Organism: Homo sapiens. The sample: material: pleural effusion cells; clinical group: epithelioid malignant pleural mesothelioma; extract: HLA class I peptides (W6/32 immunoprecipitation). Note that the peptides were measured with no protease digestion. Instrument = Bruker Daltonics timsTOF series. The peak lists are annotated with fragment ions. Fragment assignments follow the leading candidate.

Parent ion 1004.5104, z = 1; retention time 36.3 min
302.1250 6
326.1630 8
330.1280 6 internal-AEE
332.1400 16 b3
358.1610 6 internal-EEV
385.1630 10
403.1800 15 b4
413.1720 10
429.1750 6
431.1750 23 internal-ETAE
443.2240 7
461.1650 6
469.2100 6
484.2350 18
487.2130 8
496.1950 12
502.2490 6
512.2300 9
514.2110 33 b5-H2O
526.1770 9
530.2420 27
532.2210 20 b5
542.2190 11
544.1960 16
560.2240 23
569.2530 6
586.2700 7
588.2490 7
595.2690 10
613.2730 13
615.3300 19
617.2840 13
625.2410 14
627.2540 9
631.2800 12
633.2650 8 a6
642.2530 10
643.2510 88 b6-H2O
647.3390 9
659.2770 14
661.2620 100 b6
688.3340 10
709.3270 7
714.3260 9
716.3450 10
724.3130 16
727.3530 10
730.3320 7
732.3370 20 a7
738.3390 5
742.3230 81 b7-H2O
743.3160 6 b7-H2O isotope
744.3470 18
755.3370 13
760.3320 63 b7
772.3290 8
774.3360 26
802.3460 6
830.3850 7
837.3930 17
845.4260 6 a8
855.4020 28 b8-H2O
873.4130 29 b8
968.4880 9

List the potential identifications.
#1 TETAEEVLL (99%)

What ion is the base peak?
m/z: 661.2620 | Ion: b6 | Description: the first 6 residues (TETAEE), charge 1+